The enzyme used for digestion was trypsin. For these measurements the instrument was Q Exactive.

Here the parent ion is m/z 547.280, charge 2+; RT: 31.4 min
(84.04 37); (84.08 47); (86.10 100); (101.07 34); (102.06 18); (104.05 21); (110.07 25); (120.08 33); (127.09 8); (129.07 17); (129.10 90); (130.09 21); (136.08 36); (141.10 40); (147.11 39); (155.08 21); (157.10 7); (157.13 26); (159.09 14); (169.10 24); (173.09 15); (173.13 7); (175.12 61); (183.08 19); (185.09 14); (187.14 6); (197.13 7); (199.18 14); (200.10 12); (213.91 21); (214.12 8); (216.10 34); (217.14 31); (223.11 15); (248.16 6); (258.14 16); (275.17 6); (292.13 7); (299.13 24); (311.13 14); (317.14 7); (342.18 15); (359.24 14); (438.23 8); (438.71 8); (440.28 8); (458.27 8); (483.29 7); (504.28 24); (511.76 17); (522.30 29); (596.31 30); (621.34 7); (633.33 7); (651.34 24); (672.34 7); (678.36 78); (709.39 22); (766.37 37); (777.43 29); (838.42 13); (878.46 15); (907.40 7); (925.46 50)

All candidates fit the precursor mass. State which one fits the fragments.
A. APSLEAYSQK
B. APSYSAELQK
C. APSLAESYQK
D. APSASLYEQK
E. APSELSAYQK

Chosen: E (APSELSAYQK). Series b and y, matched ions: 7 for A, 6 for B, 7 for C, 6 for D and 9 for E.

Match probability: 0.99
Assignments: 86.10 Imm-L/I; 129.10 y1-H2O; 925.46 y8; 84.08 Imm-K-NH3; 141.10 a2; 147.11 y1; 84.04 Imm-E-H2O; 136.08 Imm-Y; 101.07 Imm-Q; 596.31 y5; 169.10 b2; 709.39 y6; 130.09 y1-NH3; 102.06 Imm-E; 511.76 y9++; 258.14 y2-NH3; 838.42 y7; 438.23 y3; 275.17 y2